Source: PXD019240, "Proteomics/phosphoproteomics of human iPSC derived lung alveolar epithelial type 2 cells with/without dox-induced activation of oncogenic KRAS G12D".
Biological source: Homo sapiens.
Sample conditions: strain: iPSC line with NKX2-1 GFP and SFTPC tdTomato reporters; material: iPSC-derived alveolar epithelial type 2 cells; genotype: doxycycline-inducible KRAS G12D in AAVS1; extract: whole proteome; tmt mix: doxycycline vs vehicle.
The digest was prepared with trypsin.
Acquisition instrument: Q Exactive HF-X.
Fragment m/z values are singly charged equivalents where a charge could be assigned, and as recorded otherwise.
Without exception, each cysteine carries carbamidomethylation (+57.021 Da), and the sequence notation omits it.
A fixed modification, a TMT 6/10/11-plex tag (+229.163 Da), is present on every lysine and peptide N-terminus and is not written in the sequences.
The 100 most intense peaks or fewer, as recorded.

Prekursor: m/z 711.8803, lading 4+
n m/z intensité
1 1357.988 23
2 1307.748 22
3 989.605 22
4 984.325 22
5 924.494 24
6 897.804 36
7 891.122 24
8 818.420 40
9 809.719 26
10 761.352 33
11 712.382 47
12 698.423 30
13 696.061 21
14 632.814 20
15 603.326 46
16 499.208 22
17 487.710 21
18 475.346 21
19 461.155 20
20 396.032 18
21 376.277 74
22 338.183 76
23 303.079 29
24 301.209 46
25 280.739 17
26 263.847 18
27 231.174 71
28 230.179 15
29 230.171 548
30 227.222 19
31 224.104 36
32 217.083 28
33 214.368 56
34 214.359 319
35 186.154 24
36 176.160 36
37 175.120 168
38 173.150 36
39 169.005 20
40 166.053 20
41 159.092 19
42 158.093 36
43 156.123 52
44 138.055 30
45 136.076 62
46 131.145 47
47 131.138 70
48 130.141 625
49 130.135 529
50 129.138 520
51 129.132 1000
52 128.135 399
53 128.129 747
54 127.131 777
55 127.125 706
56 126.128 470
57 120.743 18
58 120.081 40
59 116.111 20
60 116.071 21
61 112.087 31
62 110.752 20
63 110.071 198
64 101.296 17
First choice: ASEEDSKVSEGGWTKVEYR
P(correct): 0.90
Close rivals: n/a
Theoretical neutral mass: 2843.4910 Da; Error: +0.4 ppm; Matched intensity: 81%; Species: Homo sapiens; Measured neutral mass: 2843.492 Da
Assigned peaks: immonium R-17 112.087 | reporter ion 126.128 | reporter ion 127.125 | reporter ion 127.131 | reporter ion 128.129 | reporter ion 128.135 | reporter ion 129.132 | reporter ion 129.138 | reporter ion 130.135 | reporter ion 130.141 | reporter ion 131.138 | reporter ion 131.145 | immonium Y 136.076 | y1-17 158.093 | immonium W 159.092 | y1 175.120 | tag ion 230.171 | tag ion iso1 231.174 | b1 301.209 | y2 338.183 | b7^2+ 603.326 | b5 761.352